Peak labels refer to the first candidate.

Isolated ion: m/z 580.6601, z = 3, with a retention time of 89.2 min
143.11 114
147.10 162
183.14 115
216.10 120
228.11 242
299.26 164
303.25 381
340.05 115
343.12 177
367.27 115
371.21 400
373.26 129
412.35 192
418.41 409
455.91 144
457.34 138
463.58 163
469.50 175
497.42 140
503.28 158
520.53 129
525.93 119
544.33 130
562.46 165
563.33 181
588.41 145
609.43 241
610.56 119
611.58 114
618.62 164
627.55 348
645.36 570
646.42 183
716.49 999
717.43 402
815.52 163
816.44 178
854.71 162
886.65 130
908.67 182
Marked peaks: 147.10: y1 +K, 303.25: y3 +GV, 418.41: y4 +N(deam), 588.41: y6 +GI, 645.36: y7 +G, 716.49: y8 +A, 815.52: y9 +V, 886.65: y10 +A, 216.10: b2 +QS, 457.34: b4 +QI, 627.55: b6 +GL, 854.71: b8 +IN, 463.58: b9++ +A, 609.43: b6-H2O, 610.56: b6-H2O 13C, 646.42: y7 13C, 717.43: y8 13C
Candidate peptides:
1. QSQIGLINAVAGGIN(deam)GVK - high
Molecular formula: C75H130N22O25
Precursor mass error: +0.4 ppm
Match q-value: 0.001
Source protein: Uncharacterized protein DR_0888 (DR_0888, Q9RVY3)
Protein's organism: Deinococcus radiodurans
Residues the ladder does not order: Q1-S2, Q3-I4, G5-L6, I7-N8, G13-I14, G16-V17

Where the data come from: enzyme=trypsin. Acquired with HCD fragmentation. MS2 resolution: low (0.5 m/z tolerance).